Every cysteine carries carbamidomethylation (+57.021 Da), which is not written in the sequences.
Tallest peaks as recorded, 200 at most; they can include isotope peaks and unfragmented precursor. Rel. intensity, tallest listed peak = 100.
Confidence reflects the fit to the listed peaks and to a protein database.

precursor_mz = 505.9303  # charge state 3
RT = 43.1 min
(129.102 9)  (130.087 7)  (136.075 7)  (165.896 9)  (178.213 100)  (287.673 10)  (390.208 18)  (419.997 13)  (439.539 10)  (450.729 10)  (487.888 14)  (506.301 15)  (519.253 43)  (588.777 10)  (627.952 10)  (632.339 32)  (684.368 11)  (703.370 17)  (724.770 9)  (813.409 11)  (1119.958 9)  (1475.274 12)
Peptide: LK[GG]AEQEALESQR, strong, 90%
Elemental formula: C62H106N20O24
Explained intensity: 34%
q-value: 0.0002
Protein match: Centrosome-associated protein 350 (CEP350, Q5VT06)
Residues: 1385-1396
Order not fixed by the main ion series: L1-Q5, S10-R12
Assigned peaks: 519.253 (y4); 632.339 (y5); 390.208 (y3); 703.370 (y6); 684.368 (b5); 813.409 (b6)

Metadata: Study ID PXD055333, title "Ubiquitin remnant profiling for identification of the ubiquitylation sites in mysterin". The sample was sourced from Homo sapiens. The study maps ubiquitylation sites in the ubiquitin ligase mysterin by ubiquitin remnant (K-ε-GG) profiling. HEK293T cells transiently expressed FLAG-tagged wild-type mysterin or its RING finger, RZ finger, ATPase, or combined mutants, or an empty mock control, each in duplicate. Conditions of this sample: strain: HEK293T; material: cells; extract: K-ε-GG ubiquitin remnant peptide enrichment. Proteins were proteolysed with trypsin. MS/MS on Orbitrap Fusion Lumos, fragmentation by HCD.